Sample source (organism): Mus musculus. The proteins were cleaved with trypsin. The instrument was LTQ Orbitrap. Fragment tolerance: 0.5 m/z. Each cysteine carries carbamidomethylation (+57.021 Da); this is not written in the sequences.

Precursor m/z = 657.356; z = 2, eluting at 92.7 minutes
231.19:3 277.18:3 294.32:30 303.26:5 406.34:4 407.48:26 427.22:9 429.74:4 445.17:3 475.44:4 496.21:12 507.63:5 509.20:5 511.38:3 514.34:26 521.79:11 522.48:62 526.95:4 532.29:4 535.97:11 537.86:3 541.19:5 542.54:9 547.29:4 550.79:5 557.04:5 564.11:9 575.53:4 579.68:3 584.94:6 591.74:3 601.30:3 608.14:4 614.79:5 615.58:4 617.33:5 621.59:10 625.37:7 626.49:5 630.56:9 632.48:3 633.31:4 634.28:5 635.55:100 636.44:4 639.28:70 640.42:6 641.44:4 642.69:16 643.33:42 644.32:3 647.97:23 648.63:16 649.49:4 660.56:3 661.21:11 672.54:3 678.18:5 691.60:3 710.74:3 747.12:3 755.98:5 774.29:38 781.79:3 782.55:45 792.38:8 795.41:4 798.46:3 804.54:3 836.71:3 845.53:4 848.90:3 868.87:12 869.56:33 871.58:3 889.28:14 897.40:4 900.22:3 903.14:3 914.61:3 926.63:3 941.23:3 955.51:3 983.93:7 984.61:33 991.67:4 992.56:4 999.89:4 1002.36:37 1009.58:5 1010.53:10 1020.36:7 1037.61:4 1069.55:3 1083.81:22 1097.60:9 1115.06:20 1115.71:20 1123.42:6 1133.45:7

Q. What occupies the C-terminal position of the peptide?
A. Arginine, R.

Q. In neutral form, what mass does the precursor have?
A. The m/z less the proton mass (1.00728), all multiplied by 2, is 1312.697 Da.

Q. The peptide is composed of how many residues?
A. A total of 11 residues.

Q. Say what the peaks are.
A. y2 = 294.32; y3 = 407.48; y4 = 522.48; y5 = 635.55; y6 = 782.55; y7 = 869.56; y8 = 984.61; y9 = 1083.81; y9++ = 542.54; b2 = 231.19; b5 = 532.29; b4-H2O = 427.22; b5-H2O = 514.34; b10-H2O = 1115.71; p-H2O++ = 648.63; y5 M+1 = 636.44

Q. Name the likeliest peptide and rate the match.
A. ETVDSFLDLLR(+6.02)
Confidence: 99%

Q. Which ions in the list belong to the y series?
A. y2, y3, y4, y5, y6, y7, y8 and y9.

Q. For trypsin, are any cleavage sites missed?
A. Zero missed sites.